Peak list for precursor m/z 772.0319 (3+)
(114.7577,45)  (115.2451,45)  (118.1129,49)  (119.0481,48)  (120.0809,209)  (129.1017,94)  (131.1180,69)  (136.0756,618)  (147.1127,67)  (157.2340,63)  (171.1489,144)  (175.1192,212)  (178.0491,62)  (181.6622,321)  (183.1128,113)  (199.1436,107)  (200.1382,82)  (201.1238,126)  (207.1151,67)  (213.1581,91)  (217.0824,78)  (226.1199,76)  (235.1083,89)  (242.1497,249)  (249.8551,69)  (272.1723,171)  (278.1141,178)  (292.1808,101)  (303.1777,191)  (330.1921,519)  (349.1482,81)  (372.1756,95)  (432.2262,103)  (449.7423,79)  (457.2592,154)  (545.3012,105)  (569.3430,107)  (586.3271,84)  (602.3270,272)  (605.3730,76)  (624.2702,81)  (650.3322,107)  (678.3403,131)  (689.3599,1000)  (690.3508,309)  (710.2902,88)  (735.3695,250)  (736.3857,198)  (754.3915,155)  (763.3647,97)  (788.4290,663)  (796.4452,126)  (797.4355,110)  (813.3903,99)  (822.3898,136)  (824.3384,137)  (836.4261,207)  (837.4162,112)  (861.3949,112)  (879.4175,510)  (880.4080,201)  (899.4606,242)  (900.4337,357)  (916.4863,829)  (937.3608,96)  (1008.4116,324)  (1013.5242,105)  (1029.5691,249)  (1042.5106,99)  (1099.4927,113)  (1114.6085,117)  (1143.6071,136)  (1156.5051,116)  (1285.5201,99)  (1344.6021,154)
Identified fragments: 136.0756 (Y immonium), 175.1192 (y1), 207.1151 (internal-AY-CO), 235.1083 (internal-AY), 242.1497 (b2), 278.1141 (internal-YN), 303.1777 (y2), 349.1482 (internal-AYN), 432.2262 (y3), 449.7423 (y8-H2O^2), 545.3012 (y4), 602.3270 (y5), 689.3599 (y6), 788.4290 (y7), 899.4606 (y8-NH3), 916.4863 (y8), 1008.4116 (b8), 1029.5691 (y9), 1143.6071 (y10), 1285.5201 (b10)
ID: LQQDC[Carbamidomethyl]YEAYNIQVSGLEQR
Match probability: 99%
Calculated mass: 2313.0696 Da
Error: +1.9 ppm
Cleavages seen: 12 of 18
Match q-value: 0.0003
Protein: Glutamine-dependent NAD(+) synthetase (nadE, P9WJJ3)
Neutral mass: 2313.074 Da
Residues whose order the peaks leave open: L1-Q2, Q3-A8

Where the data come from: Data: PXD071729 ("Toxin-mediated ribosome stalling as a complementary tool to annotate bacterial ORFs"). Sample source (organism): Mycobacterium tuberculosis H37Rv. Proteins were proteolysed with trypsin. MS used: Orbitrap Eclipse.